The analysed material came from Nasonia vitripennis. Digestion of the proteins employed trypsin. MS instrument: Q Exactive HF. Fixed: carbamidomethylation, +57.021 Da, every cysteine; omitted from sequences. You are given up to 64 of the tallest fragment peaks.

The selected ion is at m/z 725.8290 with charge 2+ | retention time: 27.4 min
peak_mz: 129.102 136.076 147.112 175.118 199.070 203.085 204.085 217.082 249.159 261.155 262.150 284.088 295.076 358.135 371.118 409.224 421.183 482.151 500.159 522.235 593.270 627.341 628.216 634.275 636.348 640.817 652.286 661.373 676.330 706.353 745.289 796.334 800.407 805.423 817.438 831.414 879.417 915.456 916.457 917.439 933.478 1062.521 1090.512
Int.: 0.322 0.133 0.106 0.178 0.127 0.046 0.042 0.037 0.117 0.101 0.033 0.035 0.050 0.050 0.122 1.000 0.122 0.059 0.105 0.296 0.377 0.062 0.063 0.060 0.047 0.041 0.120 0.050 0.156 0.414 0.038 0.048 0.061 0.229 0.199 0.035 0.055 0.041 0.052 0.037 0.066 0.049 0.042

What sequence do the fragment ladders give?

For the precursor at m/z 725.8290 in charge state 2+, the neutral mass is 1449.643 Da.

y series, C-terminal end first, starting from the mass of water plus a proton (19.018):
y1 147.112: +128.094 = K
y2 261.155: +114.043 = N
y3 421.183: +160.028 = C(+57.02)
y4 522.235: +101.052 = T
y5 593.270: +71.035 = A
y6 706.353: +113.083 = L/I
y7 805.423: +99.070 = V
y8 933.478: +128.055 = Q
y9 1062.521: +129.043 = E
Difference between MH+ and the last y ion: 388.13 = a stretch that the mass alone does not identify

What the steps support is [gap 388.13]EQVLATCNK; they leave the rest open. Read L as L or I.

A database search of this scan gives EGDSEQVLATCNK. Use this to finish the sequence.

The gap of 388.13 is EGDS, calculated 388.123.
Total: 1449.641 Da calculated, 1449.643 Da from the precursor.

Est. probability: 0.99
Assigned peaks:
129.10	y1-H2O
147.11	y1
199.07	internal SE-H2O
217.08	internal SE
261.16	y2
284.09	b3-H2O
371.12	b4-H2O
421.18	y3
500.16	b5-H2O
522.24	y4
593.27	y5
628.22	b6-H2O
706.35	y6
805.42	y7
916.46	y8-NH3
933.48	y8
1062.52	y9